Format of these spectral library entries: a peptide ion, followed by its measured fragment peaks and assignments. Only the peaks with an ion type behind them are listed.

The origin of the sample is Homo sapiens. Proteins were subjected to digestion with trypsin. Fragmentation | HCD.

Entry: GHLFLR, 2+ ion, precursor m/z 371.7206
110.072; 0.096 <immonium H>,
158.094; 0.033 <y1-NH3+>,
167.093; 0.282 <a2+>,
175.120; 0.196 <y1+>,
195.089; 0.748 <b2+>,
271.178; 0.047 <y2-NH3+>,
288.205; 0.074 <y2+>,
290.164; 0.020 <b3-H2O+>,
308.173; 0.111 <b3+>,
343.211; 0.144 <y5++>,
435.274; 0.420 <y3+>,
548.359; 1.000 <y4+>
Probability correct: 0.90

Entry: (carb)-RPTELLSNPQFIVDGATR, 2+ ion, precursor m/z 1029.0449
158.092; 0.030 <y1-NH3+>,
175.119; 0.158 <y1+>,
200.114; 0.127 <b1+>,
259.140; 0.029 <y2-NH3+>,
310.139; 0.030 <int. PTE-H2O>,
328.151; 0.022 <int. PTE>,
404.225; 0.922 <y4+>,
510.239; 0.023 <b4-NH3+>,
519.254; 0.027 <y5+>,
618.319; 0.025 <y6+>,
878.472; 0.026 <y8+>,
937.480; 0.071 <b8-NH3+>,
954.506; 0.037 <b8+>,
1020.532; 0.640 <precursor-NH3++>,
1021.030; 1.000 <precursor-NH3++ isotope>,
1103.591; 0.111 <y10+>,
1304.653; 0.075 <y12+>,
1417.733; 0.030 <y13+>,
1636.835; 0.131 <b14-NH3+>,
1653.856; 0.083 <b14+>,
1857.955; 0.030 <y17+>
Probability correct: 0.99